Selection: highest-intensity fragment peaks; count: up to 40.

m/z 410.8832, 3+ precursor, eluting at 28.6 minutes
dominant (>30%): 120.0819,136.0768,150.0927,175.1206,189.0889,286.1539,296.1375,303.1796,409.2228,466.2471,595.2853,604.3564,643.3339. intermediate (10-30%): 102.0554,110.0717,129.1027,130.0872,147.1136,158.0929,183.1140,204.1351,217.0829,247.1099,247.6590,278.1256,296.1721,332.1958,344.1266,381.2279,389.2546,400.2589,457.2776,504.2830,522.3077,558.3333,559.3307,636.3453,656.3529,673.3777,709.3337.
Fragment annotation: y1 175.1206 | y2 303.1796 | y3 466.2471 | y4 595.2853 | y5 709.3337 | b3 296.1375 | b4 409.2228 | b5 522.3077 | b6 636.3453 | y1-NH3 158.0929 | y2-NH3 286.1539 | b3-H2O 278.1256 | a4 381.2279 | immonium E 102.0554 | immonium H 110.0717 | immonium Y 136.0768
Possible sequences: {"SAHLINEYQR": "almost certain, 99%"}
Modifications: none | Precursor mass error: +10.1 ppm | Matched intensity: 49% | Cleavages seen: 7 of 9 | Precursor neutral mass: 1229.628 Da

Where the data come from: Proteins were proteolysed with trypsin. Fragment spectra were generated by HCD and measured on Orbitrap Fusion Lumos.